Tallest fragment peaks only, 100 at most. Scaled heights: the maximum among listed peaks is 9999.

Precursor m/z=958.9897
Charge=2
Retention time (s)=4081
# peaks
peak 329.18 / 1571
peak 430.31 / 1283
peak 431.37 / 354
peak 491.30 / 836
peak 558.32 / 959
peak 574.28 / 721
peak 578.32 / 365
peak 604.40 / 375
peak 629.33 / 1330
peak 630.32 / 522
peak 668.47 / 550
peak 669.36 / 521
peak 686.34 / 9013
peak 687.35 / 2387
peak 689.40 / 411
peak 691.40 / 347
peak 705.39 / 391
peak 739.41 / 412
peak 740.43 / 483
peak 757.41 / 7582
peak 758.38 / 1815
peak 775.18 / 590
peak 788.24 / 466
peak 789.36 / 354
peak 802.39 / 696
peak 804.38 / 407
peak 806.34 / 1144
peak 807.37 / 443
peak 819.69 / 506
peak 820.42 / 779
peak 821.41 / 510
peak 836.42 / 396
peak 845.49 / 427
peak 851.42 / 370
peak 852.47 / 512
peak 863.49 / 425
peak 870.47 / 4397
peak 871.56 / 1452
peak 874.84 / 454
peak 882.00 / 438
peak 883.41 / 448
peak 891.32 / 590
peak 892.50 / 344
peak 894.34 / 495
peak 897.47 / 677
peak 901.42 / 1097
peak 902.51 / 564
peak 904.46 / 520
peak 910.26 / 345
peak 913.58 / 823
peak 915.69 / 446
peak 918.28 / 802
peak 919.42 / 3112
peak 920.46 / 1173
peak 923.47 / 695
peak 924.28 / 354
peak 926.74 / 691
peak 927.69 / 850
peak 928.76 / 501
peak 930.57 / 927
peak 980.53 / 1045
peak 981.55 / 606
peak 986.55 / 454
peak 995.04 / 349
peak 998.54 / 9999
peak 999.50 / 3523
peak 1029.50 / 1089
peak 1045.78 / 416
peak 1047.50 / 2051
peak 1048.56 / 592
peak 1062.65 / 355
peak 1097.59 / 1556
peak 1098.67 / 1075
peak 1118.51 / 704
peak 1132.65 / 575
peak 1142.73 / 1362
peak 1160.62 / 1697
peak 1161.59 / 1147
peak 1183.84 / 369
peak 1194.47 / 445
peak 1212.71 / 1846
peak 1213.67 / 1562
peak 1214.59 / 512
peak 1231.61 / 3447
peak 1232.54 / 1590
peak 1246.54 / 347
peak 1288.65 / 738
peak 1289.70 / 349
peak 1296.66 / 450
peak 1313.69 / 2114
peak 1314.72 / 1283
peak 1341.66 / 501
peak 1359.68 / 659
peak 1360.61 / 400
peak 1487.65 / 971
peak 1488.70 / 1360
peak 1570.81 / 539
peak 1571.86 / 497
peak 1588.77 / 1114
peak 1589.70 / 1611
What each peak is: y3+ at 329.18, y4+ at 430.31, y4+ 13C at 431.37, b4+ at 491.30, y5+ at 558.32, b5+ at 604.40, y6+ at 629.33, y6+ 13C at 630.32, y7+ at 686.34, b6+ at 705.39, y8-H2O+ at 739.41, y8-NH3+ at 740.43, y8+ at 757.41, y8+ 13C at 758.38, b7-H2O+ at 802.39, b7+ at 820.42, b7+ 13C at 821.41, y9-H2O+ at 852.47, y9+ at 870.47, y9+ 13C at 871.56, b8-H2O+ at 901.42, b8+ at 919.42, b8+ 13C at 920.46, y10-H2O+ at 923.47, y10-H2O+ 13C at 924.28, y11-H2O+ at 980.53, y11+ at 998.54, y11+ 13C at 999.50, b10-H2O+ at 1029.50, b10+ at 1047.50, b10+ 13C at 1048.56, y12+ at 1097.59, y12+ 13C at 1098.67, b11+ at 1160.62, b11+ 13C at 1161.59, y13+ at 1212.71, y13+ 13C at 1213.67, b12+ at 1231.61, b12+ 13C at 1232.54, b13+ at 1288.65, b13+ 13C at 1289.70, y14-NH3+ at 1296.66, y14+ at 1313.69, y14+ 13C at 1314.72, b14-H2O+ at 1341.66, b14+ at 1359.68, b14+ 13C at 1360.61, b15+ at 1487.65, b16-H2O+ at 1570.81, b16+ at 1588.77
Assignment: IDDFLTDVGALAGAQTPGR 0.99
Modifications: none; Chemical formula: C83H133N23O29; Precursor error: +0.5 ppm; Cleavages seen: 12 of 18; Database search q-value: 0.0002; Neutral mass: 1915.965 Da

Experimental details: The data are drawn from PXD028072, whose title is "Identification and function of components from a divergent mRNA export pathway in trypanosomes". Organism: Trypanosoma cruzi Dm28c. The sample: strain: Dm28c; genotype: wild type. The proteins underwent trypsin digestion. The measurements were made on LTQ Orbitrap XL ETD. Expect fragment mass errors of up to 0.5 m/z.